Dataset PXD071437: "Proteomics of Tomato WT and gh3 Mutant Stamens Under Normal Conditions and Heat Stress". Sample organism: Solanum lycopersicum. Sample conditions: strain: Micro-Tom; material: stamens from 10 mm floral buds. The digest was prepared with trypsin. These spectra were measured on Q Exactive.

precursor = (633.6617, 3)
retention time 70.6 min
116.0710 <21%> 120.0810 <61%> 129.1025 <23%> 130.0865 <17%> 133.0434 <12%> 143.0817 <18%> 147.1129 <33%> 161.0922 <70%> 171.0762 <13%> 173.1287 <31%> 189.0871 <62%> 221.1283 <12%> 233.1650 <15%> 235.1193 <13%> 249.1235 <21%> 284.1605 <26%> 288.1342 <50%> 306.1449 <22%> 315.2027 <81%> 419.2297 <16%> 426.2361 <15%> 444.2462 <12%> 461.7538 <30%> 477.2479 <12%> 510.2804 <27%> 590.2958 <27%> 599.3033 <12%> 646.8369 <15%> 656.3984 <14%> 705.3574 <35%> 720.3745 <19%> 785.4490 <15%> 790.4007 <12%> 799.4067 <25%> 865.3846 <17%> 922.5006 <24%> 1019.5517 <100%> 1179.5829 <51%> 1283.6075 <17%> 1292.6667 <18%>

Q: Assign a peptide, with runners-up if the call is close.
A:
1. TSIGTFIC(cam)PHEIVEPAK (0.99)

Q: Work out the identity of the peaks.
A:
ion	m/z
y9	1019.5517
y3	315.2027
a2	161.0922
b2	189.0871
immonium F	120.0810
y10	1179.5829
internal GTF-H2O	288.1342
internal PHEIVE	705.3574
y1	147.1129
y8^2	461.7538
y10^2	590.2958
y9^2	510.2804
b3-H2O	284.1605
y14^2	799.4067
y8	922.5006
y1-H2O	129.1025
internal GTF	306.1449
internal TF	249.1235
y12^2	720.3745
y11	1292.6667
y1-NH3	130.0865
internal IGTF	419.2297
y11^2	646.8369
y4-H2O	426.2361
y6	656.3984
b2-H2O	171.0762
internal PH	235.1193
immonium C(cam)	133.0434
internal PHEI	477.2479
internal TF-CO	221.1283
y14-H2O^2	790.4007
y4	444.2462